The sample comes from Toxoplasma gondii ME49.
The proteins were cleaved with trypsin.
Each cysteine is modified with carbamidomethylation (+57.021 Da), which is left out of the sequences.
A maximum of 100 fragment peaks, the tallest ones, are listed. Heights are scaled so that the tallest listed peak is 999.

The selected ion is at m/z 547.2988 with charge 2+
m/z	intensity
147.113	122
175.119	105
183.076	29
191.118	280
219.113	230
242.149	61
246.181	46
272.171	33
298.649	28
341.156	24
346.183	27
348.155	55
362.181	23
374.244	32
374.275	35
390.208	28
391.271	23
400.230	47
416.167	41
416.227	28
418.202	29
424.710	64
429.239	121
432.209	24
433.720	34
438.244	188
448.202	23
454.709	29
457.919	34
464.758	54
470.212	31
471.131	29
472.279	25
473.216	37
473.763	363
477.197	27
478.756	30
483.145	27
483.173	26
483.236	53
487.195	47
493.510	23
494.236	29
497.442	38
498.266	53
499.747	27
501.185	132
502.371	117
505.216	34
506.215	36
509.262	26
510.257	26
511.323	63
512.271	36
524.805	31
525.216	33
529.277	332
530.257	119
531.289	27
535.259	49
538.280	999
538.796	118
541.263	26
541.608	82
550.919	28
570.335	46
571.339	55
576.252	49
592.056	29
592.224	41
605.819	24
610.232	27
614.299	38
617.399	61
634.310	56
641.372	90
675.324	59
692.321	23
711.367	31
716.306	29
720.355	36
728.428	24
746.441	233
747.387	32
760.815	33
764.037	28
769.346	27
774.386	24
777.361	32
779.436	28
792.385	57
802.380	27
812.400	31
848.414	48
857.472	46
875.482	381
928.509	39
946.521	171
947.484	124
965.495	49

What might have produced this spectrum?
FAEEDKKVK
Match confidence: 0.99

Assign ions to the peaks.
147.113,y1
246.181,y2
374.275,y3
502.371,y4
617.399,y5
746.441,y6
875.482,y7
438.244,y7 2+
946.521,y8
473.763,y8 2+
219.113,b2
348.155,b3
477.197,b4
592.224,b5
848.414,b7
424.710,b7 2+
947.484,b8
728.428,y6-H2O
857.472,y7-H2O
429.239,y7-H2O 2+
928.509,y8-H2O
464.758,y8-H2O 2+
191.118,a2

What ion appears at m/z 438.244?
m/z 438.244 corresponds to y7 2+, i.e. the last 7 residues (EEDKKVK), charge 2+.

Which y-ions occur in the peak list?
y1, y2, y3, y4, y5, y6, y7 and y8.

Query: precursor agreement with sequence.
The deviation from the calculated m/z of 547.2980 is +1.4 ppm.